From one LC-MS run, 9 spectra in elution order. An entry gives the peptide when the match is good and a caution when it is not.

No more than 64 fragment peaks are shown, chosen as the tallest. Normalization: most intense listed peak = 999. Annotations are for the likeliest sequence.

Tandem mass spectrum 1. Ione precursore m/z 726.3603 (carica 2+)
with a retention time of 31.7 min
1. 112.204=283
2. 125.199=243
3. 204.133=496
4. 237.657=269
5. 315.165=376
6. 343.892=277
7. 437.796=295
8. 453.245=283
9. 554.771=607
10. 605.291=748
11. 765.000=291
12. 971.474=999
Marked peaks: 204.13 y2 +GK; 971.47 y9; 554.77 y10²⁺ +H; 605.29 y11²⁺ +T; 315.17 y3-H2O
Peptide matches:
- LETHGPNELQEGK	90%

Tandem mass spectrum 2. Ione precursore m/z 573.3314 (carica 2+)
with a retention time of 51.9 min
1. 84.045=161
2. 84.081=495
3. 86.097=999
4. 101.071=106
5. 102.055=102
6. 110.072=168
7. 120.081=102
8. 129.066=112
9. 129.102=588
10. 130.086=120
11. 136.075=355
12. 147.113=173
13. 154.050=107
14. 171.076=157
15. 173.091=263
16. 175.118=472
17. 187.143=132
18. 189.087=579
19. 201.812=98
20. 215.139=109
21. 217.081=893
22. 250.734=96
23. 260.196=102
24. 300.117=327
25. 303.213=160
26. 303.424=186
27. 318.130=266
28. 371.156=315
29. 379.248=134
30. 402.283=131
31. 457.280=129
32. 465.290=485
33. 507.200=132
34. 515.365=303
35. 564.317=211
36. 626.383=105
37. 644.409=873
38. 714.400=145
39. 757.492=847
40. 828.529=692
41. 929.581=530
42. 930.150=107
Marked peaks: 175.12 y1 +R; 303.21 y2 +K; 402.28 y3 +V; 515.37 y4 +L; 644.41 y5 +E; 757.49 y6 +L; 379.25 y6²⁺; 828.53 y7 +A; 929.58 y8 +T; 465.29 y8²⁺; 217.08 b2 +SE; 318.13 b3 +T; 300.12 b3-H2O; 371.16 b4-H2O; 189.09 a2; 564.32 precursor-H2O²⁺; 173.09 int(TA); 84.05 imm(E-H2O); 84.08 imm(K-NH3); 86.10 imm(L/I); 102.06 imm(E)
Peptide matches:
- SETALELVKR	99%

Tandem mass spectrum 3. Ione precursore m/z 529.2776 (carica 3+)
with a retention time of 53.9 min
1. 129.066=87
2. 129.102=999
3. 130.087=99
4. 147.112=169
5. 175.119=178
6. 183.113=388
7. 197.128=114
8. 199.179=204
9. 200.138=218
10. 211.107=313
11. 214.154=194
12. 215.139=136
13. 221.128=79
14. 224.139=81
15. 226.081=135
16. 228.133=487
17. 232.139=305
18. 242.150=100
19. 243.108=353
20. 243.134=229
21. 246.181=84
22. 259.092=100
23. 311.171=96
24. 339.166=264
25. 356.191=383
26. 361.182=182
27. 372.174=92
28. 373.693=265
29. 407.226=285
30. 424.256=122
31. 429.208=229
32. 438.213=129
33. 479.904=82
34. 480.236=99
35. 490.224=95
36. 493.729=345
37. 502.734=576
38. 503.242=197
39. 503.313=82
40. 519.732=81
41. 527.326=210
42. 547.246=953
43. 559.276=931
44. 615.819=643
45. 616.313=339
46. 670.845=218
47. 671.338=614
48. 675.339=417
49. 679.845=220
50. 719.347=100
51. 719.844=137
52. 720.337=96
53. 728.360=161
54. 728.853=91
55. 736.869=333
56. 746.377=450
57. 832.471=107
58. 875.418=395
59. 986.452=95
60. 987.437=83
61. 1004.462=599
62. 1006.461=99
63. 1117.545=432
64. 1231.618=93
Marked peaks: 175.12 y1 +R; 232.14 y2 +G; 361.18 y3 +E; 490.22 y4 +E; 547.25 y5 +G; 675.34 y6 +K; 746.38 y7 +A; 373.69 y7²⁺; 875.42 y8 +E; 438.21 y8²⁺; 1004.46 y9 +E; 502.73 y9²⁺; 1117.55 y10 +I; 559.28 y10²⁺; 615.82 y11²⁺ +L; 679.85 y12²⁺ +Q; 736.87 y13²⁺ +N; 228.13 b2 +LN; 356.19 b3 +Q; 728.36 y7-H2O; 429.21 y8-H2O²⁺; 986.45 y9-H2O; 987.44 y9-NH3; 493.73 y9-H2O²⁺; 670.85 y12-H2O²⁺; 671.34 y12-NH3²⁺; 211.11 b2-NH3; 339.17 b3-NH3; 200.14 a2; 214.15 int(QL-CO); 215.14 int(IE-CO); 242.15 int(QL); 243.11 int(NQ); 243.13 int(IE); 259.09 int(EE); 372.17 int(IEE)
Peptide matches:
- LNQLIEEAKGEEGR	99%

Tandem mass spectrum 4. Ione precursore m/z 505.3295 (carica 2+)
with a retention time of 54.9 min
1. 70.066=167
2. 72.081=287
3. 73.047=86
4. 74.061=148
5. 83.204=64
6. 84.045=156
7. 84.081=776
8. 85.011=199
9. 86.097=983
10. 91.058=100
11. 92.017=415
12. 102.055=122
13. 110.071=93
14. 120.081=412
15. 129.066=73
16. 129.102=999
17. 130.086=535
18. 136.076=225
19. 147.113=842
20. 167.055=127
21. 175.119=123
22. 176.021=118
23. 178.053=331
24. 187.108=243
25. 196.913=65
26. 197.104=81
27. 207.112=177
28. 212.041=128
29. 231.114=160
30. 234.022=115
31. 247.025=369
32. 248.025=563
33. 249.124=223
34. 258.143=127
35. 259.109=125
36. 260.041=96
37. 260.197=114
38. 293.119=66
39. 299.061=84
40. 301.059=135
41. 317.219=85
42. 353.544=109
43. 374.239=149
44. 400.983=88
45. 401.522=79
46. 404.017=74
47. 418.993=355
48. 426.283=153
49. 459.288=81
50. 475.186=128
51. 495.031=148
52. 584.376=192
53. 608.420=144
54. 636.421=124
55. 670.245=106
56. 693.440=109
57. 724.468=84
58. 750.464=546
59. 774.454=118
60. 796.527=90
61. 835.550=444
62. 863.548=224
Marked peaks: 147.11 y1 +K; 260.20 y2 +L; 317.22 y3 +G; 374.24 y4 +G; 584.38 y6 +PI; 796.53 y8 +VL; 426.28 b4; 636.42 b6 +PI; 693.44 b7 +G; 750.46 b8 +G; 863.55 b9 +L; 129.10 y1-H2O; 130.09 y1-NH3; 197.10 b2-NH3; 608.42 a6; 835.55 a9; 70.07 imm(P); 72.08 imm(V); 84.08 imm(K-NH3); 86.10 imm(L/I)
Peptide matches:
- GRVLPIGGLK	99%

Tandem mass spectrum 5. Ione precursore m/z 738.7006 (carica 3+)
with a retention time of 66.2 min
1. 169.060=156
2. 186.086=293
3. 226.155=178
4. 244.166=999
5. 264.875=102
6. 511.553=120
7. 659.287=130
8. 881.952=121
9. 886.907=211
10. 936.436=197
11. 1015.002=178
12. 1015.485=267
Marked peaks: 244.17 y2 +PK; 1015.00 y17²⁺; 186.09 b2 +GQ; 886.91 b15²⁺; 936.44 b16²⁺ +V; 226.16 y2-H2O; 169.06 b2-NH3
Peptide matches:
- GQGSYTKEDRDVLYC[Carbamidomethyl]VVPK	60%
- anything else	40%

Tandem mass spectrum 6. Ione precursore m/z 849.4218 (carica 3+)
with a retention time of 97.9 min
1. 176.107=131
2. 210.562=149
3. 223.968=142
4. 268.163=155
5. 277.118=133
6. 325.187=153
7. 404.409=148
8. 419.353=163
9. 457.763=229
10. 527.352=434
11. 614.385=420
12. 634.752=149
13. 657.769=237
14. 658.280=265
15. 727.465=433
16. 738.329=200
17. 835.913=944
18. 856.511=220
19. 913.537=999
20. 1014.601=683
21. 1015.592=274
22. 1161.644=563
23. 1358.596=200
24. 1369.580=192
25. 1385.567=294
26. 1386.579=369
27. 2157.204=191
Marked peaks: 527.35 y5; 614.39 y6 +S; 727.47 y7 +I; 856.51 y8 +E; 913.54 y9 +G; 1161.64 y11 +FT; 738.33 b7; 657.77 b12²⁺; 1385.57 b13 +A; 268.16 int(PVA); 277.12 int(FE); 1386.58 b13 iso1
Peptide matches:
- VGAQNMHFEENGAFTGEISPVALK	90%

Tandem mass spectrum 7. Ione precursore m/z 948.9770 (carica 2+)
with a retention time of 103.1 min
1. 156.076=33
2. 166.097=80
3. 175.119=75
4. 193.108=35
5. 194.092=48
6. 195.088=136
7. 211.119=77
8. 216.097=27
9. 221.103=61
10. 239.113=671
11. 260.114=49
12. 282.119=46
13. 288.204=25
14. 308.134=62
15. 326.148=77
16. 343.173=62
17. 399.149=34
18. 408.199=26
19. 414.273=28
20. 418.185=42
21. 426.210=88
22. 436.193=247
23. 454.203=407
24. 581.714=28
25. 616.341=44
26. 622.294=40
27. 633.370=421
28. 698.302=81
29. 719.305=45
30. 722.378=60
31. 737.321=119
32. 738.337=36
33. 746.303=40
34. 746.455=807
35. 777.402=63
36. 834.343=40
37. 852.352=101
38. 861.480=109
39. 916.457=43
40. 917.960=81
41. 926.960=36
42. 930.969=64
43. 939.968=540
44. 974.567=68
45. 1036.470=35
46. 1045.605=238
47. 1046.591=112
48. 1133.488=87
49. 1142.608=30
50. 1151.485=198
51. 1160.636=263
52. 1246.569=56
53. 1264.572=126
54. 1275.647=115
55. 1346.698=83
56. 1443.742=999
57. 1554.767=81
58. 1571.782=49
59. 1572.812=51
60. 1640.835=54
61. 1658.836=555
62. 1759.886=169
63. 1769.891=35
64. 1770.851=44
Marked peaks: 175.12 y1 +R; 288.20 y2 +L; 633.37 y5 +PTF; 746.46 y6 +I; 861.48 y7 +D; 974.57 y8 +L; 1045.61 y9 +A; 1160.64 y10 +D; 1275.65 y11 +D; 1346.70 y12 +A; 1443.74 y13 +P; 722.38 y13²⁺; 1571.78 y14 +Q; 1658.84 y15 +S; 1759.89 y16 +T; 239.11 b2 +HT; 326.15 b3 +S; 454.20 b4 +Q; 622.29 b6 +PA; 737.32 b7 +D; 852.35 b8 +D; 1036.47 b10 +AL; 1151.49 b11 +D; 1264.57 b12 +I; 616.34 y5-NH3; 1142.61 y10-H2O; 1554.77 y14-NH3; 777.40 y14-H2O²⁺; 1640.84 y15-H2O; 221.10 b2-H2O; 308.13 b3-H2O; 436.19 b4-H2O; 719.31 b7-H2O; 834.34 b8-H2O; 1133.49 b11-H2O; 1246.57 b12-H2O; 211.12 a2; 426.21 a4; 939.97 precursor-H2O²⁺; 216.10 int(SQ); 399.15 int(PADD)
Peptide matches:
- HTSQPADDALDIPTFLR	99%

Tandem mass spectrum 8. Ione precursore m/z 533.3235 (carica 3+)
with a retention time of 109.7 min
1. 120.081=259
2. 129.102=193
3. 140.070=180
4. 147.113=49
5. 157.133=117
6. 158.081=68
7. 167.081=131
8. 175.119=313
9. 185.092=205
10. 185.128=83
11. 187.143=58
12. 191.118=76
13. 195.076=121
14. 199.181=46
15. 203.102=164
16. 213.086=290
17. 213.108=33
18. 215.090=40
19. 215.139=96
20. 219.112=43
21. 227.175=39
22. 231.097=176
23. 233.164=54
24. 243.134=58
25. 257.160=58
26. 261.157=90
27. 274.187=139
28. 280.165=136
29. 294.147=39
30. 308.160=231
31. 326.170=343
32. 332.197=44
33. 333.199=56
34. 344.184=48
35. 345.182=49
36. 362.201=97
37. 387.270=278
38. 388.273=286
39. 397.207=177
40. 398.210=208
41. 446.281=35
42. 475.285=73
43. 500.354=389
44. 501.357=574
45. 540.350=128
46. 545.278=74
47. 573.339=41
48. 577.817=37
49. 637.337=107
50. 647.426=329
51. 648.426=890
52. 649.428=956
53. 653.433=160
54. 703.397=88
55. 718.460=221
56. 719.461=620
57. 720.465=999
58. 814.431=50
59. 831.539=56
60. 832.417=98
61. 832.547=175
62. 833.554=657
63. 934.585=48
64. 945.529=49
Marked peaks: 147.11 y1 +K; 261.16 y2 +N; 362.20 y3 +T; 475.29 y4 +L; 703.40 y6 +DL; 945.53 y8 +IE; 540.35 b6; 653.43 b7 +L; 129.10 y1-H2O; 345.18 y3-NH3; 814.43 y7-H2O
Peptide matches:
- GKVVGVLIEDLLTNK	90%

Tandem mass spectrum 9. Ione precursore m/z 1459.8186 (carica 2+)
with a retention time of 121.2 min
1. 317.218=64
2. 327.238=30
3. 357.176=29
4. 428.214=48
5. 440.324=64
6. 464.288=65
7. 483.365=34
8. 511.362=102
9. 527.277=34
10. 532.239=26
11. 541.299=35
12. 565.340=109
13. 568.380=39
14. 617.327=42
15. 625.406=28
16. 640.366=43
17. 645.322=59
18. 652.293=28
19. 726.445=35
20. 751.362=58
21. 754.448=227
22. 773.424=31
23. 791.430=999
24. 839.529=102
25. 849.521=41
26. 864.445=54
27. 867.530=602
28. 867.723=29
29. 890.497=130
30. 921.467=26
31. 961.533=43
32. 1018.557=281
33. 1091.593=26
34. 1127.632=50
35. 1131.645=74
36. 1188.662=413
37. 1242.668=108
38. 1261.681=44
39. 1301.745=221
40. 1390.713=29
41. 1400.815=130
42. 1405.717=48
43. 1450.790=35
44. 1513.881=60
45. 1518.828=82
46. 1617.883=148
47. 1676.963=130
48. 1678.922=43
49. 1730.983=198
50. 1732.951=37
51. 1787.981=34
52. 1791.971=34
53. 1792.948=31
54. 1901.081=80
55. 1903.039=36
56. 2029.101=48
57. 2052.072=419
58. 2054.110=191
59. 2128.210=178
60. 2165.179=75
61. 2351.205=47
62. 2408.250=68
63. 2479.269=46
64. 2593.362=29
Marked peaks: 317.22 y3 +GIK; 464.29 y4 +F; 565.34 y5 +T; 791.43 y7 +PE; 890.50 y8 +V; 961.53 y9 +A; 1018.56 y10 +G; 1131.65 y11 +L; 1188.66 y12 +G; 1301.75 y13 +I; 1400.82 y14 +V; 1513.88 y15 +L; 1676.96 y16 +Y; 1791.97 y17 +D; 2052.07 y19 +PY; 2165.18 y20 +L; 2408.25 y23 +GGE; 2479.27 y24 +A; 327.24 b3 +KVV; 440.32 b4 +L; 511.36 b5 +A; 568.38 b6 +G; 625.41 b7 +G; 754.45 b8 +E; 867.53 b9 +L; 1127.63 b11 +PY; 1242.67 b12 +D; 1405.72 b13 +Y; 1518.83 b14 +L; 1617.88 b15 +V; 1730.98 b16 +I; 1787.98 b17 +G; 1901.08 b18 +L; 2029.10 b20 +GA; 2128.21 b21 +V; 773.42 y7-H2O; 849.52 b9-H2O; 483.37 a5; 726.45 a8; 839.53 a9; 1450.79 precursor-H2O²⁺; 357.18 int(GGEL); 532.24 int(PETFG); 645.32 int(PETFGI); 652.29 int(PYDYL); 751.36 int(PYDYLV)
Peptide matches:
- KVVLAGGELPYDYLVIGLGAVPETFGIK	99%

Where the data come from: Sample from Bacillus atrophaeus ATCC 9372. Conditions of this sample: strain: ATCC 9372; material: spores; extract: SDS-PAGE single band, trypsin digest. The proteins were cleaved with trypsin. The peptides were measured on Q Exactive HF.